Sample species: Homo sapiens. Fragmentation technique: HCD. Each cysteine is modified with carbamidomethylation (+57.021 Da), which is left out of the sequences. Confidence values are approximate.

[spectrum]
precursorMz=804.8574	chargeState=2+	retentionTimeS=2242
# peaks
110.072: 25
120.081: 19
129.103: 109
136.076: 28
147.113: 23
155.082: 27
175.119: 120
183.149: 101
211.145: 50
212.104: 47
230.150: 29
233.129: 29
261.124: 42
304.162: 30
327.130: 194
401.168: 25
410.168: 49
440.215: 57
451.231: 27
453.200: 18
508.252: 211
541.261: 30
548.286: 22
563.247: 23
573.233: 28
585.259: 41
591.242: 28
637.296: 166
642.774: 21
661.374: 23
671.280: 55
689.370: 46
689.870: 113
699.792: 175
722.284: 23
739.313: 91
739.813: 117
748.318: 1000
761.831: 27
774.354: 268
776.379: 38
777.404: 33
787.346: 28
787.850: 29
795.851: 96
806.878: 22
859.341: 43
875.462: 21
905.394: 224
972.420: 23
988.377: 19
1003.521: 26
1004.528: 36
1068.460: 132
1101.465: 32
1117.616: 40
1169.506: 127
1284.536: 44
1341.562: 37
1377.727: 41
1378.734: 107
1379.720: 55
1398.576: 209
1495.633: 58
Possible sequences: {"LPGGDTYMHEGFER": 0.99}
Molecular formula: C70H101N19O23S
Calculated monoisotopic mass: 1607.7038 Da
Mass error: -2.2 ppm
Cleavages seen: 13 of 13
Protein: Anthrax toxin receptor 1 (ANTXR1, Q9H6X2)
Neutral mass: 1607.700 Da
Order not shown by the fragments: none
Assignments: 748.318 [y13^2], 774.354 [y6], 905.394 [y7], 508.252 [y4], 1398.576 [y12], 327.130 [internal PGGD], 699.792 [y12^2], 637.296 [y5], 1068.460 [y8], 1169.506 [y9], 175.119 [y1], 739.813 [y13-H2O^2 M+1], 183.149 [a2], 795.851 [precursor-H2O^2], 739.313 [y13-H2O^2], 1495.633 [y13], 440.215 [b5], 671.280 [y11^2], 211.145 [b2], 212.104 [internal PGG], 1284.536 [y10], 585.259 [y9^2], 1341.562 [y11], 1101.465 [b10], 541.261 [b6], 304.162 [y2], 591.242 [internal PGGDTY], 136.076 [imm(Y)], 451.231 [y3], 155.082 [internal PG], 110.072 [imm(H)], 972.420 [b9], 642.774 [y10^2], 120.081 [imm(F)], 453.200 [y7^2]